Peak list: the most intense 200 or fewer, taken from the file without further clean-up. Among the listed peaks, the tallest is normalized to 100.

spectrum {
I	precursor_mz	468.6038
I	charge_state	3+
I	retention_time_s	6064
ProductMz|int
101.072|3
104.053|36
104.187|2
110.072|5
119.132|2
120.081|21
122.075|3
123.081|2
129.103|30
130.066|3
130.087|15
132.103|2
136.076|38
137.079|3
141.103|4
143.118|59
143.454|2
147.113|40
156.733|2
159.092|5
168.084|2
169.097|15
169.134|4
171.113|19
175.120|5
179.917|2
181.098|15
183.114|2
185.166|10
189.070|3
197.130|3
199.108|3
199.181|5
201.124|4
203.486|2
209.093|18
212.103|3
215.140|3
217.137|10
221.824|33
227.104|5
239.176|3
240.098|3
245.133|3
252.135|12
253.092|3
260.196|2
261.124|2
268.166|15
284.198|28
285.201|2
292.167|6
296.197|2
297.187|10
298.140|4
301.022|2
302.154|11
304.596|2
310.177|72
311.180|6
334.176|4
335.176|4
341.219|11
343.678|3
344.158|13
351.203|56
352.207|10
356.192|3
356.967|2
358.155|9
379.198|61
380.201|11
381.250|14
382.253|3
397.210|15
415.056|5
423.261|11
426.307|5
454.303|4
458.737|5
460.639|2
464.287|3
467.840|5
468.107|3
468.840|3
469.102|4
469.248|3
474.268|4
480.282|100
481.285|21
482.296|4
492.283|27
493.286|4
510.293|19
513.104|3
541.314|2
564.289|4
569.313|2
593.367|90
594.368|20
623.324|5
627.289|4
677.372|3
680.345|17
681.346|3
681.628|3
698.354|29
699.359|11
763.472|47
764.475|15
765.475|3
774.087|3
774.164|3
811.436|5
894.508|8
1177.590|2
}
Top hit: EPAVLMGILGIYK (99%)
Modifications: none; Formula: C66H110N14O17S; Error: +0.1 ppm; Explained intensity: 74%
Assignments: 104.053 (M immonium) | 129.103 (y1-H2O) | 130.087 (y1-NH3) | 136.076 (Y immonium) | 137.079 (Y immonium isotope) | 141.103 (internal PA-CO) | 143.118 (internal AV-CO) | 147.113 (y1) | 169.097 (internal PA) | 171.113 (internal AV) | 189.070 (internal MG) | 199.108 (a2) | 209.093 (b2-H2O) | 217.137 (internal LM-CO) | 227.104 (b2) | 245.133 (internal LM) | 268.166 (internal PAV) | 284.198 (internal AVL) | 285.201 (internal AVL isotope) | 292.167 (y2-H2O) | 297.187 (y5++) | 298.140 (b3) | 302.154 (internal LMG) | 310.177 (y2) | 311.180 (y2 isotope) | 334.176 (internal GIY) | 341.219 (internal GILG) | 379.198 (b4-H2O) | 380.201 (b4-H2O isotope) | 381.250 (internal PAVL) | 382.253 (internal PAVL isotope) | 397.210 (b4) | 423.261 (y3) | 480.282 (y4) | 481.285 (y4 isotope) | 482.296 (a5) | 492.283 (b5-H2O) | 493.286 (b5-H2O isotope) | 510.293 (b5) | 569.313 (internal PAVLMG) | 593.367 (y5) | 594.368 (y5 isotope) | 623.324 (b6-H2O) | 680.345 (b7-H2O) | 681.346 (b7-H2O isotope) | 698.354 (b7) | 699.359 (b7 isotope) | 763.472 (y7) | 764.475 (y7 isotope) | 765.475 (y7 2nd isotope) | 811.436 (b8) | 894.508 (y8)

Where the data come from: Sample species: Homo sapiens. Sample conditions: material: kidney tissue; method: LC-MS/MS, Q Exactive HF. The digesting enzyme was trypsin. Method used for fragmentation: HCD.